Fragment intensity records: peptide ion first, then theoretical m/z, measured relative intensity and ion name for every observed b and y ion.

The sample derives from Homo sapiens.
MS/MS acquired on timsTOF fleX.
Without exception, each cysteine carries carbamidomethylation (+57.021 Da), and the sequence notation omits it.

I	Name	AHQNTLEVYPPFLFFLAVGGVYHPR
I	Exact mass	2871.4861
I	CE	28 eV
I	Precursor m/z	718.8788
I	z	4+
#	mz	relative abundance	assignment
1	272.172	456	y2
2	333.172	71	b6(2+)
3	337.162	669	b3
4	397.693	959	b7(2+)
5	409.231	669	y3
6	447.227	543	b8(2+)
7	528.759	433	b9(2+)
8	552.253	511	b5
9	572.294	354	y4
10	577.285	621	b10(2+)
11	625.812	590	b11(2+)
12	665.337	511	b6
13	738.412	614	y13(2+)
14	785.405	440	y7
15	794.379	496	b7
16	811.946	511	y14(2+)
17	860.472	480	y15(2+)
18	884.474	378	y8
19	893.448	551	b8
20	908.998	669	y16(2+)
21	955.511	173	y9
22	990.530	425	y17(2+)
23	1040.064	999	y18(2+)
24	1056.511	299	b9
25	1104.586	71	y19(2+)
26	1215.663	456	y11
27	1362.732	71	y12

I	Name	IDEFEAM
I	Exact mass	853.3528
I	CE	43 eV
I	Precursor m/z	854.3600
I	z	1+
#	mz	relative abundance	assignment
1	229.118	168	b2
2	350.138	344	y3
3	358.161	999	b3
4	497.206	248	y4
5	505.229	607	b4
6	626.249	176	y5
7	634.272	344	b5
8	705.309	464	b6
9	741.276	164	y6

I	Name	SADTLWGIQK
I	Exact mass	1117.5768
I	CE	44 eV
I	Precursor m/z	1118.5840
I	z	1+
#	mz	relative abundance	assignment
1	445.277	999	y4
2	488.235	333	b5
3	631.356	484	y5
4	731.336	539	b7
5	744.440	563	y6
6	844.420	159	b8
7	845.488	238	y7
8	960.515	349	y8
9	972.479	190	b9

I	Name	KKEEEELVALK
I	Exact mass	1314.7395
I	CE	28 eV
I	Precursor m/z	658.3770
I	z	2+
#	mz	relative abundance	assignment
1	886.452	482	b7
2	930.514	103	y8
3	985.520	643	b8
4	1056.557	574	b9
5	1059.557	999	y9

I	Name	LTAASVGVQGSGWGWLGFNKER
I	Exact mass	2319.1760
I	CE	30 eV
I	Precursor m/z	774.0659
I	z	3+
#	mz	relative abundance	assignment
1	543.314	709	b6
2	693.368	591	y5
3	718.857	870	y12(2+)
4	811.397	752	y14(2+)
5	860.931	494	y15(2+)
6	889.442	505	y16(2+)
7	938.976	698	y17(2+)
8	982.492	795	y18(2+)
9	1018.011	999	y19(2+)
10	1053.529	505	y20(2+)

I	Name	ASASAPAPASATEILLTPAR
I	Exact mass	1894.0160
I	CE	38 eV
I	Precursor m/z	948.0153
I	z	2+
#	mz	relative abundance	assignment
1	317.146	999	b4
2	343.209	524	y3
3	388.183	766	b5
4	444.257	659	y4
5	485.235	204	b6
6	556.273	650	b7
7	557.341	340	y5
8	670.425	562	y6
9	724.362	330	b9
10	783.509	699	y7
11	811.394	504	b10
12	912.551	262	y8
13	983.479	388	b12
14	1013.599	340	y9
15	1084.636	388	y10
16	1171.668	407	y11
17	1225.606	87	b14
18	1338.690	107	b15
19	1339.758	398	y13
20	1410.795	427	y14
21	1451.774	378	b16
22	1507.848	892	y15
23	1552.822	107	b17

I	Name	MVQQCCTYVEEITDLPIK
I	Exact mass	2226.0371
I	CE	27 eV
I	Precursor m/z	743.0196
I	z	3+
#	mz	relative abundance	assignment
1	357.250	999	y3
2	400.250	392	y7(2+)
3	464.771	659	y8(2+)
4	470.334	681	y4
5	487.233	348	b4
6	529.292	925	y9(2+)
7	578.827	710	y10(2+)
8	585.361	570	y5
9	647.264	481	b5
10	686.408	621	y6
11	710.882	629	y12(2+)
12	790.897	466	y13(2+)
13	799.492	784	y7
14	807.295	614	b6
15	908.342	377	b7
16	928.535	555	y8
17	934.942	577	y15(2+)
18	1057.578	918	y9
19	1071.406	363	b8
20	1156.646	318	y10
21	1170.474	584	b9
22	1299.517	266	b10
23	1428.559	326	b11

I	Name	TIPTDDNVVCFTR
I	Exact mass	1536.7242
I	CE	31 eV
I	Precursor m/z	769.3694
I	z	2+
#	mz	relative abundance	assignment
1	423.235	561	y3
2	583.266	999	y4
3	643.293	202	b6
4	682.334	333	y5
5	781.403	447	y6
6	895.445	614	y7
7	955.473	464	b9
8	1010.472	394	y8
9	1125.499	175	y9
10	1262.572	175	b11
11	1323.600	815	y11

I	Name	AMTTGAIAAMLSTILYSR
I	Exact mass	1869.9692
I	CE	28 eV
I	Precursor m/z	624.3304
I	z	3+
#	mz	relative abundance	assignment
1	425.214	329	y3
2	533.239	601	b6
3	538.298	999	y4
4	646.323	783	b7
5	651.382	726	y5
6	717.360	238	b8
7	752.430	613	y6
8	788.397	715	b9
9	839.462	443	y7
10	919.438	704	b10
11	952.546	647	y8
12	1032.522	318	b11
13	1225.661	681	y11

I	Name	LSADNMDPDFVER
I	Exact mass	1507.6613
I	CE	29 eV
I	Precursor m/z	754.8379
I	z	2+
#	mz	relative abundance	assignment
1	304.162	319	y2
2	403.230	405	y3
3	501.230	792	b5
4	632.271	999	b6
5	665.325	482	y5
6	747.298	612	b7
7	762.378	482	y6
8	877.405	568	y7
9	959.378	766	b9
10	1008.445	568	y8
11	1106.446	422	b10
12	1122.488	620	y9
13	1237.515	241	y10

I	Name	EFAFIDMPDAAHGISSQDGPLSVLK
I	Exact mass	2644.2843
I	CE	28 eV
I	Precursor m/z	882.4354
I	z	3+
#	mz	relative abundance	assignment
1	348.155	232	b3
2	495.224	315	b4
3	608.308	162	b5
4	656.434	202	y6
5	723.335	276	b6
6	758.350	127	b14(2+)
7	854.375	175	b7
8	896.465	342	y18(2+)
9	1019.499	999	y20(2+)
10	1076.041	364	y21(2+)
11	1130.605	329	y11
12	1149.575	276	y22(2+)
13	1185.094	66	y23(2+)
14	1250.097	48	b24(2+)

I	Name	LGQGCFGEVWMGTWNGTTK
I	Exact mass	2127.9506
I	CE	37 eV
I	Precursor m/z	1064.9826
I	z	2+
#	mz	relative abundance	assignment
1	663.292	708	b6
2	706.352	999	y6
3	849.356	624	b8
4	864.421	437	y8
5	948.424	437	b9
6	995.461	624	y9
7	1134.504	728	b10